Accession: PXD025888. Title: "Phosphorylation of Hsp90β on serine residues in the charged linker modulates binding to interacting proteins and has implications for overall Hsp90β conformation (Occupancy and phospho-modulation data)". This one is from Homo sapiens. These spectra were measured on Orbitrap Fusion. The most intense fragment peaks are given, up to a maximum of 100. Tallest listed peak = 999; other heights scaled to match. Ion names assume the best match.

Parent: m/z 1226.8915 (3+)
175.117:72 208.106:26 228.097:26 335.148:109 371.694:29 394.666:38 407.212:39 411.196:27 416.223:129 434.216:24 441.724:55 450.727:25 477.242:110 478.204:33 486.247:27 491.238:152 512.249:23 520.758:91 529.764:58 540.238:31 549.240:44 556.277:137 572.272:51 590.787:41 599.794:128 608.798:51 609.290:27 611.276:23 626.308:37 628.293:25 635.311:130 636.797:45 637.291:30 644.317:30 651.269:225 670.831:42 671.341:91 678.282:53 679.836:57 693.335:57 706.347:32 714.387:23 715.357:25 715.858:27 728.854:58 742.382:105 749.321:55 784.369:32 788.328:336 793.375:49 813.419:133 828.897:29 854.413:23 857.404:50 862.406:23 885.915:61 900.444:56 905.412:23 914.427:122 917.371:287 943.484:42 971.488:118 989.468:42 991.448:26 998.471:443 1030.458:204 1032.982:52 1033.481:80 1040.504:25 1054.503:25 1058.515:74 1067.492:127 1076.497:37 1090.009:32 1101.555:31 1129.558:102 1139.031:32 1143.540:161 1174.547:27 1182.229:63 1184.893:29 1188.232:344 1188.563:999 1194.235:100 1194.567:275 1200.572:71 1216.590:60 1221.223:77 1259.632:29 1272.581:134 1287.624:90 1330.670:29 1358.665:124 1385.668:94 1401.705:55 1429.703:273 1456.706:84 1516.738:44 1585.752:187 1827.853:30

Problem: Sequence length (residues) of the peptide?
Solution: 38 amino acid residues.

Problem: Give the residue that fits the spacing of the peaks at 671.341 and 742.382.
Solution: The separation is 71.041, consistent with alanine (A) at residue mass 71.037.

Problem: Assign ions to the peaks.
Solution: [(175.117, "y1"), (335.148, "y2"), (371.694, "b8++"), (394.666, "y6++"), (407.212, "b9++"), (411.196, "int. PAGGGA"), (416.223, "b4"), (434.216, "y3"), (441.724, "b10-H2O++"), (450.727, "b10++"), (477.242, "b11-H2O++"), (486.247, "b11++"), (491.238, "y4"), (520.758, "b12-H2O++"), (529.764, "b12++"), (556.277, "b13-H2O++"), (572.272, "y9++"), (599.794, "b14-H2O++"), (608.798, "b14++"), (609.290, "b14++ isotope"), (635.311, "b15-H2O++"), (636.797, "y10++"), (637.291, "y10++ isotope"), (644.317, "b15++"), (651.269, "y5"), (670.831, "b16-H2O++"), (671.341, "b7"), (679.836, "b16++"), (693.335, "y11++"), (706.347, "b17-H2O++"), (714.387, "a8"), (715.357, "b17++"), (715.858, "b17++ isotope"), (728.854, "y12++"), (742.382, "b8"), (784.369, "y13-H2O++"), (788.328, "y6"), (793.375, "y13++"), (813.419, "b9"), (828.897, "y14++"), (857.404, "y15++"), (885.915, "y16++"), (900.444, "b10"), (905.412, "y17-H2O++"), (914.427, "y17++"), (917.371, "y7"), (943.484, "a11"), (971.488, "b11"), (989.468, "y19-H2O++"), (998.471, "y19++"), (1030.458, "y8"), (1032.982, "y20-H3PO4++"), (1033.481, "y20-H3PO4++ isotope"), (1040.504, "b12-H2O"), (1058.515, "b12"), (1076.497, "y21-H3PO4++"), (1101.555, "a13"), (1129.558, "b13"), (1143.540, "y9"), (1194.235, "parent-H3PO4+++"), (1194.567, "parent-H3PO4+++ isotope"), (1216.590, "b14"), (1221.223, "parent-NH3+++"), (1259.632, "a15"), (1272.581, "y10"), (1287.624, "b15"), (1330.670, "a16"), (1358.665, "b16"), (1385.668, "y11"), (1401.705, "a17"), (1429.703, "b17"), (1456.706, "y12"), (1516.738, "b18"), (1585.752, "y13"), (1827.853, "y17")]

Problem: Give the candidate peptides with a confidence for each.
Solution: RSTAPSAAASASASAAASS(ph)PAGGGAEALELLEHC(cam)GVC(cam)R 99%

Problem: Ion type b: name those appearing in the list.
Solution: b4, b7, b8, b9, b10, b11, b12, b13, b14, b15, b16, b17 and b18.

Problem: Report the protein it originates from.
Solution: Transcription intermediary factor 1-beta (TRIM28, Q13263), residues 32 to 69.

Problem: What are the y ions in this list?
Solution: y1, y2, y3, y4, y5, y6, y7, y8, y9, y10, y11, y12, y13, y14, y15, y16, y17 and y19.

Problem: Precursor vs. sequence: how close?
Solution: Compared with the calculated m/z (1226.8927), the error amounts to -1.0 ppm.